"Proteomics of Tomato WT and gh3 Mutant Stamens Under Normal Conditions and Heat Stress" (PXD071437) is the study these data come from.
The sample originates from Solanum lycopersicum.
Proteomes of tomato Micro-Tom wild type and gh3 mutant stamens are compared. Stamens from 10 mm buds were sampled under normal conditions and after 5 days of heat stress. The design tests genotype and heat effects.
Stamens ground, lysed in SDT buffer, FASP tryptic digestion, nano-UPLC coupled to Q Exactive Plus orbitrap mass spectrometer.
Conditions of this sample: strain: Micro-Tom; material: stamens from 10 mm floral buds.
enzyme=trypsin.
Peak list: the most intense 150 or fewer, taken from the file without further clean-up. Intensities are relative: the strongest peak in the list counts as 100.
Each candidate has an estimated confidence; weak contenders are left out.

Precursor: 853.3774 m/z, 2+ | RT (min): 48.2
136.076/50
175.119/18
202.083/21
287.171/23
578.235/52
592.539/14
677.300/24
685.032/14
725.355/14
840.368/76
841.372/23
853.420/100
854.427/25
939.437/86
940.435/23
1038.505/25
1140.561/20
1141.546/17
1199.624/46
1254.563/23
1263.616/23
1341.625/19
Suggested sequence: YSNSDTVVYVGC[+57.0215]GER
Certainty: very strong
Elemental formula: C71H108N20O27S | Calculated monoisotopic mass: 1704.7413 Da | Share of listed intensity explained: 54% | Bonds covered: 6 of 14 | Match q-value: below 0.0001 | Measured neutral mass: 1704.740 Da
Labelled peaks:
  136.076 Y immonium
  175.119 y1
  202.083 internal SN
  578.235 y5
  677.300 y6
  840.368 y7
  841.372 y7 isotope
  939.437 y8
  940.435 y8 isotope
  1038.505 y9